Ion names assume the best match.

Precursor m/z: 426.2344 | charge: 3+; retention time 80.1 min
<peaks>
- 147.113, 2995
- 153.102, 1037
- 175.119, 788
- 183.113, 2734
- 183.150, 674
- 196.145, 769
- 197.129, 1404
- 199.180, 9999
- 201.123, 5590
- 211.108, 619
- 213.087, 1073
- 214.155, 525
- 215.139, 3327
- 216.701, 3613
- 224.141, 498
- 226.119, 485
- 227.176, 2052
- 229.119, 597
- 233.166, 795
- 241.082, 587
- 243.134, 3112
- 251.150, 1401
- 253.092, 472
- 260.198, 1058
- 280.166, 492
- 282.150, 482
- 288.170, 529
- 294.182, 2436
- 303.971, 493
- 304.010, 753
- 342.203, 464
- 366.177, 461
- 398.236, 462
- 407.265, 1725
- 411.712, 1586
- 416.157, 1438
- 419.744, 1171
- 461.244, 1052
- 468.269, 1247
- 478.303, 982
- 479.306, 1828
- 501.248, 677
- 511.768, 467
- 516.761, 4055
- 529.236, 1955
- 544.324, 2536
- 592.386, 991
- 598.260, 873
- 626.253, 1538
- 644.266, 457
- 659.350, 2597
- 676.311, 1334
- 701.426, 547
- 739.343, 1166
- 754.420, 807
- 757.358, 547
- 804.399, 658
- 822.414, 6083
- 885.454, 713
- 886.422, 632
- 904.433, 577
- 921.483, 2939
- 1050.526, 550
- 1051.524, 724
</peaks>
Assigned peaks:
y1 +K: 147.113
y2 +F: 294.182
y3 +L: 407.265
y4 +H: 544.324
y5 +D: 659.350
y6 +Y: 822.414
y6^2+: 411.712
y7 +V: 921.483
y7^2+: 461.244
y8 +E: 1050.526
b2 +LL: 227.176
y6-H2O: 804.399
y8-H2O^2+: 516.761
a2: 199.180
int EV-CO: 201.123
int EV-H2O: 211.108
int LE-CO: 215.139
int EV: 229.119
int LE: 243.134
int HL: 251.150
int DH: 253.092
int LEV: 342.203
int DHL: 366.177
int YDH: 416.157
int YDHL: 529.236
y8 isotope: 1051.524
Peptide: LLEVYDHLFK
Estimated confidence: very strong, 99%
Runners-up: none
Mods: none; Molecular formula: C62H93N13O16; Calculated mass: 1275.6863 Da; Error: -3.9 ppm; Intensity explained: 63%; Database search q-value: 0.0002; From protein: Nuclear pore complex protein Nup155 (NUP155, A0A3Q1M9F3); Location: 1357-1366; Organism: Bos taurus; Precursor neutral mass: 1275.681 Da

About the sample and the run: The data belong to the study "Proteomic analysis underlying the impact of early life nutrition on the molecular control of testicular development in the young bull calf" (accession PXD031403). The sample was taken from Bos taurus. Recorded for this sample: material: testes parenchyma. Enzyme: trypsin. The mass spectrometer used was Q Exactive, with HCD as the fragmentation method.